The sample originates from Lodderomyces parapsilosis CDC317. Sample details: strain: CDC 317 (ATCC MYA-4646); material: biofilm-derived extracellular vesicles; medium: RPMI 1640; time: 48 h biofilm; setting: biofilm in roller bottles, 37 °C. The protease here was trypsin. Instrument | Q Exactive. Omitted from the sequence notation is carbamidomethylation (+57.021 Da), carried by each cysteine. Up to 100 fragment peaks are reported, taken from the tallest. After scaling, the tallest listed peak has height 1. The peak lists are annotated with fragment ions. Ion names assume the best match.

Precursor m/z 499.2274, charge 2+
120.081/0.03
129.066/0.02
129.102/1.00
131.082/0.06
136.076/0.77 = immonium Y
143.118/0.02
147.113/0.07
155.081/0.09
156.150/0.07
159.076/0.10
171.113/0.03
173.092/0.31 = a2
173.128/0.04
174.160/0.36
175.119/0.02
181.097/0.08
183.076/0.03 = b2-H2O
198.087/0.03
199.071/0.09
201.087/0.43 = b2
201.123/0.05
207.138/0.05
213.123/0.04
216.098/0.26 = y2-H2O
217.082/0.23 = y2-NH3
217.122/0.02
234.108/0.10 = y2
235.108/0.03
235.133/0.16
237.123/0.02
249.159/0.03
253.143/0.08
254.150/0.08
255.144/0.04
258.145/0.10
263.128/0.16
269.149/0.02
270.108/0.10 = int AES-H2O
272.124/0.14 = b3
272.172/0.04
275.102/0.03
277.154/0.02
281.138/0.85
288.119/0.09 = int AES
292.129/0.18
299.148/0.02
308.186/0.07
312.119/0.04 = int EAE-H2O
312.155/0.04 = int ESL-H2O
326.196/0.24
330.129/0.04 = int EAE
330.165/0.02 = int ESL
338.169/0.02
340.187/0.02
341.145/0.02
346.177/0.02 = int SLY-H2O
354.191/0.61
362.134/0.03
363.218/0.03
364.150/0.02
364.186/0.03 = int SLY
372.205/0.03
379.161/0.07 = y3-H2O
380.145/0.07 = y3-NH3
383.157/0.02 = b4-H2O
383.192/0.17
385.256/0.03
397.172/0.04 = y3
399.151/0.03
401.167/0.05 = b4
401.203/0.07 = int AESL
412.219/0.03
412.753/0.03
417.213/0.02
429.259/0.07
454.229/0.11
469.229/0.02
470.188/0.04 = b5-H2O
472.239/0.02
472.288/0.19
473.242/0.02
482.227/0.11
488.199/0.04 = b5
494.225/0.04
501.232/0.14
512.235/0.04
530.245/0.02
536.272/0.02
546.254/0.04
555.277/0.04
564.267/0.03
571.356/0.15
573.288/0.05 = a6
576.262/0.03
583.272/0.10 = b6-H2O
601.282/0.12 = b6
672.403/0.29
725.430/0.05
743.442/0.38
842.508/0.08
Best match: AEAESLYQS
Certainty: confident, 99%
Monoisotopic mass: 996.4400 Da
Bond coverage: 6 of 8
Protein match: Keratin, type II cytoskeletal 1 (KRT1, P04264)
Position in protein: 367-375
Protein's organism: Homo sapiens
Precursor neutral mass: 996.440 Da
Residues whose order the peaks leave open: A1-E2, Q8-S9